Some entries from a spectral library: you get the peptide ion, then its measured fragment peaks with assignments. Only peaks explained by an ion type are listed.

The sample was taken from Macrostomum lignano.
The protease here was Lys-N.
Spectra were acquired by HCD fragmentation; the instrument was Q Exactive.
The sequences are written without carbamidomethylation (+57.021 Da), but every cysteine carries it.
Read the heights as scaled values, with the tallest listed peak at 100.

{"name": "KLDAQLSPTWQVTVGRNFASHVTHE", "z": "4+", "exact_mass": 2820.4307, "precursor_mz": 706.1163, "mz": [101.072,110.072,120.081,159.092,171.113,199.108,201.124,239.114,285.120,315.146,378.716,386.167,485.236,539.283,556.311,627.802,669.395,677.336,727.861,738.417,756.427,768.392,777.396,832.914,841.426,934.465,936.517,954.528,1033.515,1140.612], "intensity": [14,40,16,100,12,10,6,17,47,8,7,38,9,7,15,8,18,9,39,10,28,6,37,12,25,12,14,24,10,11], "ann": ["imm. Q","imm. H","imm. F","imm. W","int. PT-28","int. PT","int. LS","int. TH","y2","int. WQ","b7^2","y3","y4","b5-17","b5","y11^2","b6","y12^2","y13^2","b7-18","b7","y14-18^2","y14^2","y15-17^2","y15^2","y16^2","b9-18","b9","y18^2","b10"]}
P(correct): 0.99

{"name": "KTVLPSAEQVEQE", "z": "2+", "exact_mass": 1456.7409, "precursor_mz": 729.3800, "mz": [101.072,102.056,130.050,148.061,201.124,229.119,258.109,259.093,276.119,329.219,339.167,357.177,385.172,387.152,388.135,414.308,424.293,442.303,513.231,612.300,697.429,826.470,954.527,1016.456,1053.595,1182.639], "intensity": [25,22,14,37,13,12,100,63,36,9,8,13,20,9,14,11,14,51,32,27,11,15,37,10,23,18], "ann": ["imm. Q","imm. E","y1-18","y1","int. TV","int. VE","y2-18","y2-17","y2","b3","int. EQV-18","int. EQV","int. PSAE","y3-18","y3-17","a4","b4-18","b4","int. PSAEQ","int. PSAEQV","b7","b8","b9","y9","b10","b11"]}
P(correct): 0.99